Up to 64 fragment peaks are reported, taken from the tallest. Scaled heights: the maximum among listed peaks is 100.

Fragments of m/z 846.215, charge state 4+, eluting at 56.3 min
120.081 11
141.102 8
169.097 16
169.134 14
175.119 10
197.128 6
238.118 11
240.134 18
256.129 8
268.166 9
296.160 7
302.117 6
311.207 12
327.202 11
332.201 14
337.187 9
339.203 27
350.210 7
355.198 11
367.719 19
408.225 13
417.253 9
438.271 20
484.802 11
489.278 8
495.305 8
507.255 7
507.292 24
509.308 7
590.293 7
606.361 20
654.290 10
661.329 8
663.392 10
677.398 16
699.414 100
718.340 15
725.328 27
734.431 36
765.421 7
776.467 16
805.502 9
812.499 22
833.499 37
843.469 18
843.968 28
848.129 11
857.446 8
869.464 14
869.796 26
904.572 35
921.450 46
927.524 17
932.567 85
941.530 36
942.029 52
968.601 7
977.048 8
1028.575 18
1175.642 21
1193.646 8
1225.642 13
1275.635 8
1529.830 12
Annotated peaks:
- 175.119: y1
- 968.601: y8
- 484.802: y8(2+)
- 843.469: y15(2+)
- 941.530: y17(2+)
- 977.048: y18(2+)
- 869.464: y25(3+)
- 268.166: b3
- 339.203: b4
- 507.292: b6
- 677.398: b8
- 776.467: b9
- 489.278: b6-H2O
- 311.207: a4
- 120.081: immonium F
- 843.968: y15(2+) 13C
- 869.796: y25(3+) 13C
- 942.029: y17(2+) 13C
Call: VAPAPAAVVPPTGPGM[Oxidation]APVPTGVFTDIPISNIRR (prob. 90%)
PTMs: oxidation on M16
Calculated monoisotopic mass: 3380.8279 Da
Explained intensity: 29%
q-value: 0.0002
Protein match: Dihydrolipoyllysine-residue acetyltransferase component of pyruvate dehydrogenase complex, mitochondrial (DLAT, P10515)
Position in protein: 397-430
Taxon: Homo sapiens
Stretches of unproven order: V1-P3, P5-A6, A7-V8, P10-M16, P18-V19, P20-D26, I27-R33

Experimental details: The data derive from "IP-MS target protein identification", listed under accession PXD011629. The sample: material: SDS-PAGE gel band of immunoprecipitate; treatment: immunoprecipitation with monoclonal antibody; extract: antibody pull-down, in-gel digest. Digestion protease: trypsin. The data were collected using HCD fragmentation.